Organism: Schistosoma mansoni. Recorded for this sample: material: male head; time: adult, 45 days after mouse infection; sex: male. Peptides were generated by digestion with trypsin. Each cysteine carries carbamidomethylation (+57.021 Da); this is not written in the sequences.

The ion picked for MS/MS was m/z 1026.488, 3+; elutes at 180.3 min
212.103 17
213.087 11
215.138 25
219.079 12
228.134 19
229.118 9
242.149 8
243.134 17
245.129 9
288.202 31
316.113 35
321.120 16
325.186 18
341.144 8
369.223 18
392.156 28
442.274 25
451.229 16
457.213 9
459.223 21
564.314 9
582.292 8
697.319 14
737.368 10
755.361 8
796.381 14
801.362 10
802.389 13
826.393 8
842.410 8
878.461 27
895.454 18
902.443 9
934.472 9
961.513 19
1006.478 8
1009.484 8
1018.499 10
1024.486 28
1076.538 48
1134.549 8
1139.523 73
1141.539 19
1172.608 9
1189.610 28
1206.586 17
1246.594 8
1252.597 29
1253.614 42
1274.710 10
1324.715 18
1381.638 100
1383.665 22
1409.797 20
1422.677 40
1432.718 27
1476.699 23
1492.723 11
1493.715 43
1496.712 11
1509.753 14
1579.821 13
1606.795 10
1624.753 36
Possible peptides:
1. LKDAQNTCAMLSTFNEIDM[Oxidation]SNLFELR (60%)
Neutral mass: 3076.442 Da
Annotation: 288.202 y2 | 457.213 b8-H2O 2+ | 564.314 y4 | 878.461 y7 | 961.513 y8-CH4SO | 1076.538 y9-CH4SO | 1246.594 b11 | 1253.614 y10 | 1496.712 y12